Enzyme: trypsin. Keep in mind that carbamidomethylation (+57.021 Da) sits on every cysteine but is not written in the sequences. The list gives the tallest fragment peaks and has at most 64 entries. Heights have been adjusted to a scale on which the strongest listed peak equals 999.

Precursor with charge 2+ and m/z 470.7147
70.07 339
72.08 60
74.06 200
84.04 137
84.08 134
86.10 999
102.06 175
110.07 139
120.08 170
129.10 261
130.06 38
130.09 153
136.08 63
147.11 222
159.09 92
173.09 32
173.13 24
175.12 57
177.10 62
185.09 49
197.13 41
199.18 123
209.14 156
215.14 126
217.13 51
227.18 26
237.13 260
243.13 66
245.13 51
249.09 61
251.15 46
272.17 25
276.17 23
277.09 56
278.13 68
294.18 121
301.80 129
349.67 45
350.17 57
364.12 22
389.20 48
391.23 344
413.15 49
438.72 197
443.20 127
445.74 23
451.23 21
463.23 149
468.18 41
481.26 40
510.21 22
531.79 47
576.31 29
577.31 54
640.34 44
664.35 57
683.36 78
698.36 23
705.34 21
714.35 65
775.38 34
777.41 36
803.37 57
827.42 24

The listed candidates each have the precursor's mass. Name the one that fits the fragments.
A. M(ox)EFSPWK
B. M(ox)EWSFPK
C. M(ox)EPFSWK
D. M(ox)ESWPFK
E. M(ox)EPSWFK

Choice D, M(ox)ESWPFK. Matches among the b and y ions: 3 for A, 4 for B, 3 for C, 7 for D and 4 for E.

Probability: 99%
Ions assigned: {"147.11": "y1", "294.18": "y2", "391.23": "y3", "577.31": "y4", "664.35": "y5", "277.09": "b2", "364.12": "b3", "129.10": "y1-H2O", "130.09": "y1-NH3", "276.17": "y2-H2O", "775.38": "y6-H2O", "249.09": "a2", "438.72": "prec-CH4SO^2", "70.07": "immonium P", "84.04": "immonium E-H2O", "84.08": "immonium K-NH3", "102.06": "immonium E", "120.08": "immonium F", "159.09": "immonium W"}